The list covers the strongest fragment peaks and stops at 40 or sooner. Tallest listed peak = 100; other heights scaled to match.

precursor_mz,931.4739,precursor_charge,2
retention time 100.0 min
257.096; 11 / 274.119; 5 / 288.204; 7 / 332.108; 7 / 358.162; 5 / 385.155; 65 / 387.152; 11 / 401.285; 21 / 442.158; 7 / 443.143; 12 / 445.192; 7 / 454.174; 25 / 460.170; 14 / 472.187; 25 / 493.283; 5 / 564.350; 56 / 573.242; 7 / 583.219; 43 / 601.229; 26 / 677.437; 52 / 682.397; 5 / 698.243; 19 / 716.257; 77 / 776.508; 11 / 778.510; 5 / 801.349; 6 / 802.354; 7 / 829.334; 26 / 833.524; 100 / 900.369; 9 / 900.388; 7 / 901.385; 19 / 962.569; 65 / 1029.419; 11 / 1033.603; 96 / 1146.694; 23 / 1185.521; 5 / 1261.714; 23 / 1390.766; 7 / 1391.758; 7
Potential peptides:
* C(pyrocam)IQSEDIAEGVLYIIR: 0.75
Observed mass: 1860.933 Da
Peak identities: y(2) 288.204, y(3) 401.285, y(4) 564.350, y(5) 677.437, y(6) 776.508, y(7) 833.524, y(8) 962.569, y(9) 1033.603, y(10) 1146.694, y(11) 1261.714, y(12) 1390.766, b(2) 257.096, b(3) 385.155, b(4) 472.187, b(5) 601.229, b(6) 716.257, b(7) 829.334, b(8) 900.369, b(9) 1029.419, b(11) 1185.521, b(4)-H2O 454.174, b(5)-H2O 583.219, b(6)-H2O 698.243, a(7) 801.349, SED internal 332.108, EDI internal 358.162, SEDI internal 445.192, QSED internal 460.170, y(12) 13C 1391.758

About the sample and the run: In terms of species, the sample is from Adineta vaga. Sample conditions: material: whole animal soluble protein extract. Enzyme used for proteolysis: trypsin. Acquisition was done on timsTOF Pro.